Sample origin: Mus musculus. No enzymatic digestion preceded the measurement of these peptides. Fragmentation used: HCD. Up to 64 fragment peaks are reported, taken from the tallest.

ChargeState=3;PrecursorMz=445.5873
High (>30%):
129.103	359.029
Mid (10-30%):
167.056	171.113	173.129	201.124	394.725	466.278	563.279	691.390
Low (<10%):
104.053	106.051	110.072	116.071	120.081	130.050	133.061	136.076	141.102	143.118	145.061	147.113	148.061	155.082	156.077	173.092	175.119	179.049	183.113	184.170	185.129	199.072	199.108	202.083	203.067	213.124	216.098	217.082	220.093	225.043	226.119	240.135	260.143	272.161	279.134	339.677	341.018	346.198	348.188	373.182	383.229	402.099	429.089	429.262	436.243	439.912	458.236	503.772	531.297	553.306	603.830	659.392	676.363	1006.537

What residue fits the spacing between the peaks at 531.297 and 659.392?
Difference 128.095, in line with lysine (K) (residue mass 128.095).

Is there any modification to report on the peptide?
No reportable modification.

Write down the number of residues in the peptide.
Peptide length = 12 residues.

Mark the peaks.
- M immonium, 104.053
- y1, 106.051
- y2-H2O, 202.083
- y2-NH3, 203.067
- b2-NH3, 213.124
- y2, 220.093
- y3, 348.188
- b4-NH3, 383.229
- parent-NH3+++, 439.912
- y4-H2O, 458.236
- y9++, 503.772
- b5, 531.297
- y10++, 553.306
- y5, 563.279
- y11++, 603.830
- b6, 659.392
- y6, 676.363
- y9, 1006.537

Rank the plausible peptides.
1. KTVAMKISQKNS - 99%

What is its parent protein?
Aldehyde dehydrogenase 1A1 (Aldh1a1, P24549), residues 490 to 501.